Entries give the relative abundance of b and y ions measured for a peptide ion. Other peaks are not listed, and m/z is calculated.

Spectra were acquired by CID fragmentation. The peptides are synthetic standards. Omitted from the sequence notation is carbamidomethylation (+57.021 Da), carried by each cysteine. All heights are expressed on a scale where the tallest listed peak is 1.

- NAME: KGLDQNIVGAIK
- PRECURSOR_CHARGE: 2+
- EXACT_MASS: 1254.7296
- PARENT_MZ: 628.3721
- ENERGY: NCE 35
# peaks
#1 (186.124, 0.018) b2
#2 (260.197, 0.202) y2
#3 (299.208, 0.072) b3
#4 (331.234, 0.061) y3
#5 (385.214, 0.029) b7^2+
#6 (388.255, 0.487) y4
#7 (414.235, 0.653) b4
#8 (434.748, 0.032) b8^2+
#9 (463.259, 0.084) b9^2+
#10 (479.272, 0.012) y9^2+
#11 (487.324, 0.332) y5
#12 (498.777, 0.103) b10^2+
#13 (542.293, 0.060) b5
#14 (555.319, 0.026) b11^2+
#15 (564.325, 0.022) y11^2+
#16 (600.408, 0.130) y6
#17 (656.336, 0.076) b6
#18 (714.451, 0.225) y7
#19 (769.420, 0.278) b7
#20 (842.509, 0.846) y8
#21 (868.489, 0.406) b8
#22 (925.510, 0.220) b9
#23 (957.536, 0.331) y9
#24 (996.547, 0.988) b10
#25 (1070.620, 0.170) y10
#26 (1109.631, 0.765) b11
#27 (1127.642, 1.000) y11

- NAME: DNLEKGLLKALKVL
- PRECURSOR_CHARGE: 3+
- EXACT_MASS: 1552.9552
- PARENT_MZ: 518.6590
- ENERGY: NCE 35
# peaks
#1 (230.077, 0.193) b2
#2 (231.170, 0.094) y2
#3 (272.197, 0.005) y5^2+
#4 (329.164, 0.005) b6^2+
#5 (336.244, 0.100) y6^2+
#6 (343.161, 0.041) b3
#7 (359.265, 0.042) y3
#8 (385.706, 0.015) b7^2+
#9 (392.786, 0.058) y7^2+
#10 (442.248, 0.088) b8^2+
#11 (449.328, 0.018) y8^2+
#12 (472.204, 0.144) b4
#13 (472.349, 0.144) y4
#14 (477.839, 0.141) y9^2+
#15 (541.814, 0.237) b10^2+
#16 (541.887, 0.237) y10^2+
#17 (543.386, 0.219) y5
#18 (598.356, 0.105) b11^2+
#19 (600.299, 0.011) b5
#20 (606.408, 0.479) y11^2+
#21 (657.320, 0.021) b6
#22 (662.403, 1.000) b12^2+
#23 (662.950, 1.000) y12^2+
#24 (671.481, 0.131) y6
#25 (711.938, 0.606) b13^2+
#26 (719.971, 0.033) y13^2+
#27 (770.404, 0.100) b7
#28 (784.565, 0.020) y7
#29 (883.488, 0.120) b8
#30 (897.650, 0.006) y8
#31 (954.671, 0.029) y9
#32 (1011.583, 0.011) b9
#33 (1082.620, 0.006) b10
#34 (1082.766, 0.006) y10
#35 (1195.704, 0.022) b11
#36 (1211.809, 0.001) y11

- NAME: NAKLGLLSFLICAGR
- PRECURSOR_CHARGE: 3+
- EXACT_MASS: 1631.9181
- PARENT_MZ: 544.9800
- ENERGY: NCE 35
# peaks
#1 (175.119, 0.072) y1
#2 (186.087, 0.011) b2
#3 (214.137, 0.014) b4^2+
#4 (232.108, 0.155) y4^2+
#5 (232.140, 0.155) y2
#6 (288.650, 0.149) y5^2+
#7 (299.190, 0.028) b6^2+
#8 (303.178, 0.197) y3
#9 (314.182, 0.054) b3
#10 (345.192, 0.114) y6^2+
#11 (399.248, 0.099) b8^2+
#12 (418.726, 0.162) y7^2+
#13 (427.266, 0.052) b4
#14 (462.242, 0.235) y8^2+
#15 (463.208, 1.000) y4
#16 (472.782, 0.216) b9^2+
#17 (484.288, 0.117) b5
#18 (518.784, 0.196) y9^2+
#19 (529.324, 0.679) b10^2+
#20 (575.326, 0.048) y10^2+
#21 (576.292, 0.986) y5
#22 (585.866, 0.533) b11^2+
#23 (597.372, 0.055) b6
#24 (603.837, 0.022) y11^2+
#25 (660.379, 0.048) y12^2+
#26 (665.881, 0.138) b12^2+
#27 (689.376, 0.308) y6
#28 (701.400, 0.240) b13^2+
#29 (710.456, 0.115) b7
#30 (724.426, 0.065) y13^2+
#31 (729.911, 0.108) b14^2+
#32 (759.945, 0.052) y14^2+
#33 (797.488, 0.100) b8
#34 (836.445, 0.062) y7
#35 (923.477, 0.043) y8
#36 (944.556, 0.142) b9
#37 (1057.641, 0.098) b10
#38 (1149.645, 0.001) y10
#39 (1170.724, 0.008) b11
#40 (1330.755, 0.002) b12

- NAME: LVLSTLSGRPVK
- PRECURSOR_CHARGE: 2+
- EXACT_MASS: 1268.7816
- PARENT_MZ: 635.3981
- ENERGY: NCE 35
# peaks
#1 (213.160, 0.163) b2
#2 (246.181, 0.005) y2
#3 (322.198, 0.016) y6^2+
#4 (326.244, 0.081) b3
#5 (343.234, 0.141) y3
#6 (378.740, 0.029) y7^2+
#7 (413.276, 0.047) b4
#8 (429.264, 0.061) y8^2+
#9 (464.285, 0.022) b9^2+
#10 (472.780, 0.249) y9^2+
#11 (499.335, 0.076) y4
#12 (512.811, 0.036) b10^2+
#13 (514.324, 0.057) b5
#14 (529.322, 1.000) y10^2+
#15 (556.357, 0.342) y5
#16 (562.345, 0.010) b11^2+
#17 (578.856, 0.082) y11^2+
#18 (643.389, 0.496) y6
#19 (714.440, 0.021) b7
#20 (756.473, 0.422) y7
#21 (771.461, 0.022) b8
#22 (857.520, 0.291) y8
#23 (927.562, 0.294) b9
#24 (944.552, 0.409) y9
#25 (1024.615, 0.014) b10
#26 (1057.636, 0.289) y10
#27 (1123.683, 0.189) b11
#28 (1156.705, 0.001) y11

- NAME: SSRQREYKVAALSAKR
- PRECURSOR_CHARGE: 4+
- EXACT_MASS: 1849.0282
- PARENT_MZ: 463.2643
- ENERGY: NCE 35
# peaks
#1 (152.111, 0.001) y2^2+
#2 (166.090, 0.001) b3^2+
#3 (175.071, 0.484) b2
#4 (175.119, 0.484) y1
#5 (187.629, 0.019) y3^2+
#6 (215.806, 0.005) y6^3+
#7 (230.119, 0.005) b4^2+
#8 (231.145, 0.221) y4^2+
#9 (239.485, 0.028) y7^3+
#10 (248.796, 0.002) b6^3+
#11 (287.687, 0.175) y5^2+
#12 (303.151, 0.161) b7^3+
#13 (303.214, 0.161) y2
#14 (308.170, 0.081) b5^2+
#15 (315.206, 0.017) y9^3+
#16 (323.206, 0.116) y6^2+
#17 (331.172, 0.033) b3
#18 (345.849, 0.008) b8^3+
#19 (358.724, 0.161) y7^2+
#20 (369.561, 0.216) y10^3+
#21 (372.691, 0.556) b6^2+
#22 (374.251, 0.471) y3
#23 (378.872, 0.099) b9^3+
#24 (402.551, 0.223) b10^3+
#25 (408.259, 0.129) y8^2+
#26 (426.230, 0.339) b11^3+
#27 (459.231, 0.005) b4
#28 (463.925, 0.006) b12^3+
#29 (472.306, 0.044) y9^2+
#30 (492.935, 0.066) b13^3+
#31 (507.295, 0.126) y13^3+
#32 (516.615, 0.022) b14^3+
#33 (518.270, 0.272) b8^2+
#34 (553.838, 0.341) y10^2+
#35 (559.313, 0.295) b15^3+
#36 (559.329, 0.295) y14^3+
#37 (567.804, 0.292) b9^2+
#38 (574.367, 0.454) y5
#39 (588.339, 0.011) y15^3+
#40 (603.323, 0.405) b10^2+
#41 (615.332, 0.037) b5
#42 (618.359, 0.036) y11^2+
#43 (638.841, 1.000) b11^2+
#44 (645.404, 0.217) y6
#45 (695.383, 0.402) b12^2+
#46 (696.410, 0.097) y12^2+
#47 (716.441, 0.081) y7
#48 (738.900, 0.055) b13^2+
#49 (744.375, 0.007) b6
#50 (760.439, 0.034) y13^2+
#51 (774.418, 0.204) b14^2+
#52 (815.510, 0.020) y8
#53 (838.466, 0.003) b15^2+
#54 (838.489, 0.003) y14^2+
#55 (907.438, 0.007) b7
#56 (943.605, 0.001) y9

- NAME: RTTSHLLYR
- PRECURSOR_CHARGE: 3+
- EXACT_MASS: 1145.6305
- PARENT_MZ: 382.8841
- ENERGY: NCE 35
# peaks
#1 (175.119, 0.205) y1
#2 (180.106, 0.003) b3^2+
#3 (226.137, 0.011) y3^2+
#4 (258.156, 0.013) b2
#5 (292.151, 0.750) b5^2+
#6 (338.182, 0.374) y2
#7 (348.693, 0.431) b6^2+
#8 (351.208, 0.220) y5^2+
#9 (359.204, 0.067) b3
#10 (394.724, 0.018) y6^2+
#11 (405.235, 0.091) b7^2+
#12 (445.248, 0.052) y7^2+
#13 (446.236, 0.379) b4
#14 (451.266, 1.000) y3
#15 (486.767, 0.092) b8^2+
#16 (495.772, 0.039) y8^2+
#17 (564.350, 0.765) y4
#18 (583.295, 0.478) b5
#19 (696.379, 0.017) b6
#20 (701.409, 0.013) y5
#21 (788.441, 0.005) y6
#22 (809.463, 0.001) b7
#23 (889.489, 0.004) y7
#24 (990.537, 0.001) y8

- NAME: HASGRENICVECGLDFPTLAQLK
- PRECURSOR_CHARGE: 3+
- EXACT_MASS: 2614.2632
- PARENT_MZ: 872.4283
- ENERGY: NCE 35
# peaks
#1 (260.197, 0.007) y2
#2 (337.216, 0.003) y6^2+
#3 (353.157, 0.008) b4
#4 (376.675, 0.018) b7^2+
#5 (388.255, 0.035) y3
#6 (433.217, 0.040) b8^2+
#7 (459.276, 0.091) y8^2+
#8 (459.293, 0.091) y4
#9 (509.258, 0.023) b5
#10 (513.233, 0.142) b9^2+
#11 (562.767, 0.138) b10^2+
#12 (572.377, 0.033) y5
#13 (573.332, 0.024) y10^2+
#14 (627.288, 0.347) b11^2+
#15 (638.300, 0.019) b6
#16 (673.424, 0.084) y6
#17 (681.858, 0.060) y12^2+
#18 (707.304, 0.391) b12^2+
#19 (735.814, 0.178) b13^2+
#20 (746.379, 0.052) y13^2+
#21 (752.343, 0.086) b7
#22 (770.477, 0.630) y7
#23 (792.356, 0.524) b14^2+
#24 (795.913, 0.100) y14^2+
#25 (849.870, 1.000) b15^2+
#26 (865.427, 0.088) b8
#27 (917.545, 0.464) y8
#28 (923.404, 0.689) b16^2+
#29 (932.471, 0.020) y16^2+
#30 (971.930, 0.067) b17^2+
#31 (989.492, 0.038) y17^2+
#32 (1022.454, 0.074) b18^2+
#33 (1025.458, 0.045) b9
#34 (1032.572, 0.502) y9
#35 (1078.996, 0.132) b19^2+
#36 (1114.515, 0.152) b20^2+
#37 (1124.527, 0.119) b10
#38 (1145.656, 0.169) y10
#39 (1160.575, 0.115) y20^2+
#40 (1178.544, 0.258) b21^2+
#41 (1202.678, 0.210) y11
#42 (1204.091, 0.312) y21^2+
#43 (1235.086, 0.099) b22^2+
#44 (1239.609, 0.165) y22^2+
#45 (1253.569, 0.103) b11
#46 (1362.709, 0.135) y12
#47 (1413.600, 0.003) b12
#48 (1470.621, 0.006) b13
#49 (1491.751, 0.092) y13
#50 (1583.705, 0.004) b14
#51 (1590.820, 0.022) y14
#52 (1698.732, 0.014) b15
#53 (1750.850, 0.008) y15
#54 (1845.801, 0.006) b16
#55 (1977.977, 0.003) y17

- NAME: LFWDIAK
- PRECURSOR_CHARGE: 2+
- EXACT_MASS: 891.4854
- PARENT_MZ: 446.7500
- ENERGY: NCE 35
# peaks
#1 (147.113, 0.009) y1
#2 (218.150, 0.014) y2
#3 (223.634, 0.001) y4^2+
#4 (261.160, 0.298) b2
#5 (316.674, 0.005) y5^2+
#6 (331.234, 0.033) y3
#7 (390.208, 0.022) y6^2+
#8 (446.261, 0.001) y4
#9 (447.239, 0.001) b3
#10 (562.266, 0.021) b4
#11 (632.340, 1.000) y5
#12 (675.350, 0.008) b5
#13 (746.387, 0.015) b6
#14 (779.409, 0.073) y6

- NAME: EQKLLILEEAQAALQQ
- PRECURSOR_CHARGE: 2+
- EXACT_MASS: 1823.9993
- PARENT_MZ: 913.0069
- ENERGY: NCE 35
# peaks
#1 (258.108, 0.073) b2
#2 (275.135, 0.121) y2
#3 (386.203, 0.033) b3
#4 (388.219, 0.194) y3
#5 (459.256, 0.144) y4
#6 (484.295, 0.024) b8^2+
#7 (499.287, 0.117) b4
#8 (530.293, 0.215) y5
#9 (584.335, 0.198) b10^2+
#10 (612.372, 0.272) b5
#11 (648.364, 0.012) b11^2+
#12 (658.352, 0.303) y6
#13 (719.401, 0.368) b13^2+
#14 (725.456, 0.702) b6
#15 (729.389, 0.311) y7
#16 (775.943, 0.302) b14^2+
#17 (784.456, 0.273) y14^2+
#18 (838.540, 0.596) b7
#19 (839.972, 1.000) b15^2+
#20 (848.486, 0.620) y15^2+
#21 (858.432, 0.498) y8
#22 (967.582, 0.373) b8
#23 (987.474, 0.480) y9
#24 (1096.625, 0.295) b9
#25 (1100.558, 0.953) y10
#26 (1167.662, 0.202) b10
#27 (1213.642, 0.327) y11
#28 (1295.721, 0.480) b11
#29 (1326.726, 0.054) y12
#30 (1366.758, 0.450) b12
#31 (1437.795, 0.642) b13
#32 (1439.810, 0.183) y13
#33 (1550.879, 0.538) b14
#34 (1567.905, 0.044) y14
#35 (1678.937, 0.023) b15

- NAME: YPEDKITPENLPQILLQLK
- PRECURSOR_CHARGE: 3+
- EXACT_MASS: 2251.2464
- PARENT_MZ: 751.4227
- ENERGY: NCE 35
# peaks
#1 (251.173, 0.001) y4^2+
#2 (260.197, 0.014) y2
#3 (261.123, 0.011) b2
#4 (307.715, 0.002) y5^2+
#5 (317.148, 0.001) b5^2+
#6 (364.257, 0.001) y6^2+
#7 (388.255, 0.030) y3
#8 (390.166, 0.013) b3
#9 (424.213, 0.004) b7^2+
#10 (428.287, 0.002) y7^2+
#11 (472.740, 0.004) b8^2+
#12 (476.813, 0.436) y8^2+
#13 (501.340, 0.092) y4
#14 (505.193, 0.019) b4
#15 (533.355, 0.055) y9^2+
#16 (537.261, 0.027) b9^2+
#17 (590.377, 0.005) y10^2+
#18 (594.283, 0.077) b10^2+
#19 (614.424, 0.104) y5
#20 (633.288, 0.068) b5
#21 (650.825, 0.198) b11^2+
#22 (654.898, 0.001) y11^2+
#23 (703.424, 0.191) y12^2+
#24 (727.508, 0.126) y6
#25 (746.372, 0.001) b6
#26 (763.380, 0.020) b13^2+
#27 (810.490, 0.007) y14^2+
#28 (819.922, 0.051) b14^2+
#29 (847.420, 0.111) b7
#30 (855.566, 0.068) y7
#31 (874.538, 0.015) y15^2+
#32 (876.464, 0.053) b15^2+
#33 (932.051, 0.032) y16^2+
#34 (933.006, 0.047) b16^2+
#35 (944.472, 0.006) b8
#36 (952.619, 1.000) y8
#37 (996.572, 0.134) y17^2+
#38 (997.036, 0.134) b17^2+
#39 (1045.099, 0.075) y18^2+
#40 (1065.703, 0.030) y9
#41 (1073.515, 0.034) b9
#42 (1179.746, 0.020) y10
#43 (1187.558, 0.039) b10
#44 (1300.642, 0.193) b11
#45 (1308.789, 0.003) y11
#46 (1397.695, 0.001) b12
#47 (1405.841, 0.004) y12
#48 (1506.889, 0.001) y13
#49 (1525.753, 0.001) b13
#50 (1619.973, 0.001) y14
#51 (1638.837, 0.001) b14
#52 (1751.921, 0.001) b15
#53 (1865.005, 0.001) b16

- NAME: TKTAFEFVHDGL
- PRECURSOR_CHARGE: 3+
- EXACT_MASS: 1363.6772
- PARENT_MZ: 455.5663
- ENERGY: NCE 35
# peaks
#1 (132.102, 0.028) y1
#2 (166.102, 0.015) b3^2+
#3 (189.123, 0.202) y2
#4 (221.108, 0.007) y4^2+
#5 (230.150, 0.099) b2
#6 (270.642, 0.037) y5^2+
#7 (275.155, 0.177) b5^2+
#8 (304.150, 0.047) y3
#9 (339.676, 1.000) b6^2+
#10 (344.177, 0.567) y6^2+
#11 (402.235, 0.108) b4
#12 (413.211, 0.383) b7^2+
#13 (441.209, 0.337) y4
#14 (462.745, 0.021) b8^2+
#15 (482.232, 0.083) y8^2+
#16 (517.751, 0.050) y9^2+
#17 (531.274, 0.165) b9^2+
#18 (540.278, 0.538) y5
#19 (549.303, 0.213) b5
#20 (568.275, 0.204) y10^2+
#21 (588.788, 0.049) b10^2+
#22 (617.299, 0.577) b11^2+
#23 (632.322, 0.059) y11^2+
#24 (678.346, 0.337) b6
#25 (687.346, 0.836) y6
#26 (816.389, 0.099) y7
#27 (825.414, 0.034) b7
#28 (924.483, 0.003) b8
#29 (963.457, 0.012) y8

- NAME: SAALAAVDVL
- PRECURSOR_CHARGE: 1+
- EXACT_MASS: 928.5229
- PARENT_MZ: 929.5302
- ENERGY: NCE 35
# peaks
#1 (343.198, 0.006) b4
#2 (414.235, 0.020) b5
#3 (445.266, 0.001) y4
#4 (485.272, 0.067) b6
#5 (516.303, 0.010) y5
#6 (584.340, 0.135) b7
#7 (587.340, 0.017) y6
#8 (699.367, 0.334) b8
#9 (700.424, 0.036) y7
#10 (771.461, 0.016) y8
#11 (798.436, 1.000) b9
#12 (842.498, 0.003) y9